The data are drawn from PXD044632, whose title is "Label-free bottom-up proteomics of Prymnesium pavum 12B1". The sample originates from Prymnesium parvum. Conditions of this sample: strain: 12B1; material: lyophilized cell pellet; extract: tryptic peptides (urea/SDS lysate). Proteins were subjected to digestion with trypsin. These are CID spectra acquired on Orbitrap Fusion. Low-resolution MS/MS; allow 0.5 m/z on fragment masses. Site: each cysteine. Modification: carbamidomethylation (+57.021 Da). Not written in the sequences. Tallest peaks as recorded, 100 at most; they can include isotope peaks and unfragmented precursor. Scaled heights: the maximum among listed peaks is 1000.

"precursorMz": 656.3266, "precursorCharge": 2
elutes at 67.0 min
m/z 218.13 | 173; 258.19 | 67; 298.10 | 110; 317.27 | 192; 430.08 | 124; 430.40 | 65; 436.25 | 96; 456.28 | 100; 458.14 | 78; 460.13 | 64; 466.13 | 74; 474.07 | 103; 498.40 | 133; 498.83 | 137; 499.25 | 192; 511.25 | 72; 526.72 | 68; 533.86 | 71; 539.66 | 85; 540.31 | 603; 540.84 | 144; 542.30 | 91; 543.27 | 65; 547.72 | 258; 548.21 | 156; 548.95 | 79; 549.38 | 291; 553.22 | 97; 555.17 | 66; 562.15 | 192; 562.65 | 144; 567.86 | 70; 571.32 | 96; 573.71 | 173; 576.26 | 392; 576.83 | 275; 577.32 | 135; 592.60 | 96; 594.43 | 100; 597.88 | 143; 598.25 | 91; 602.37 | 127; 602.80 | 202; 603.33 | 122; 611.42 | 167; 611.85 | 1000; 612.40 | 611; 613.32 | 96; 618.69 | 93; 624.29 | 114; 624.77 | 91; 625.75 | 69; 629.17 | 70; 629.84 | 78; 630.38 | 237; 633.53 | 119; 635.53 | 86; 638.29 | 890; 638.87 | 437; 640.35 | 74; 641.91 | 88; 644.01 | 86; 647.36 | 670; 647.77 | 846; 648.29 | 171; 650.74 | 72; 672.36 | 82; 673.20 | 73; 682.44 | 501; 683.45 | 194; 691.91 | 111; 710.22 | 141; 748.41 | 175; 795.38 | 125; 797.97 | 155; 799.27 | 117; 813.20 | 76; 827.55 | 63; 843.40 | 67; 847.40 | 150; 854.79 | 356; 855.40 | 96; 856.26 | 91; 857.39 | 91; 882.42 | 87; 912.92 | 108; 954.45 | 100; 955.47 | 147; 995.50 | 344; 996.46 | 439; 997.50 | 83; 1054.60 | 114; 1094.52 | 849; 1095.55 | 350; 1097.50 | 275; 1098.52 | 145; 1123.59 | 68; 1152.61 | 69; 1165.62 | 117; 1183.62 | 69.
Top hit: AVSSHEVGDLVGAA (prob. 99%)
Mods: none
Elemental formula: C55H90N16O21
Theoretical neutral mass: 1310.6466 Da
Error: -6.1 ppm
Cleavages seen: 8 of 13
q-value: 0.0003
Source protein: TLDc domain-containing protein (AB1Y20_023587, A0AB34JEP7)
Position in protein: 364-377
Protein's organism: Prymnesium parvum
Neutral mass: 1310.639 Da
Stretches of unproven order: A1-V2, S4-E6, G8-D9
Peak identities: y3 (218.13), b3 (258.19), y4 (317.27), y5 (430.40), y12²⁺ (571.32), b12²⁺ (576.26), y7 (602.37), b6 (611.42), b13²⁺ or y13-H2O²⁺ (611.85), prec-H2O²⁺ (647.77), b7 (710.22), b9 (882.42), b10 (995.50), y11 (1054.60), b11 (1094.52), b11 M+1 (1095.55)